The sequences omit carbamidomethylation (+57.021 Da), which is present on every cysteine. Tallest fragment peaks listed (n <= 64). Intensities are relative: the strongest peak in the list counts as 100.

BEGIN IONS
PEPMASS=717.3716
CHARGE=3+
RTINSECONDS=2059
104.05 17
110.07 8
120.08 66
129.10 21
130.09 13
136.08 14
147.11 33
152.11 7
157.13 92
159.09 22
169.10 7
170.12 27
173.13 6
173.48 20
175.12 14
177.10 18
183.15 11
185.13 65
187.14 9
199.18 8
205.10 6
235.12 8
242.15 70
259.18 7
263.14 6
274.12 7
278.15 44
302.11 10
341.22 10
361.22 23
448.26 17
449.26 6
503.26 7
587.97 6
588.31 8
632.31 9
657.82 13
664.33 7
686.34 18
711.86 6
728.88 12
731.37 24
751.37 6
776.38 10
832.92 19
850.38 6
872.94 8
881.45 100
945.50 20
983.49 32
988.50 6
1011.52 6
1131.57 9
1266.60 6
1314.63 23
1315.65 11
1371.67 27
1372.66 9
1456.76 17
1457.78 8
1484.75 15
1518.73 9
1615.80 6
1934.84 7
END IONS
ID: ALGFPLERPK(+72.02)SMSTDGLMK
Conf.: 0.70
Neutral mass: 2149.093 Da
Labelled peaks: 104.05 imm M, 120.08 imm F, 129.10 y1-H2O, 130.09 y1-NH3, 147.11 y1, 157.13 a2, 177.10 internal-GF-CO, 185.13 b2, 205.10 internal-GF, 242.15 b3, 278.15 y2, 448.26 y4, 664.33 y6, 711.86 y12++, 751.37 y7, 776.38 y13++, 832.92 y14++, 872.94 y15-NH3++, 881.45 y15++, 983.49 y17++, 1266.60 y11

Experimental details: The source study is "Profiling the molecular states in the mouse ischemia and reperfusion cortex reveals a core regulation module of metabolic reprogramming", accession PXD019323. The sample material stems from Mus musculus. Cleaved with trypsin. Data were collected with HCD fragmentation on Q Exactive Plus.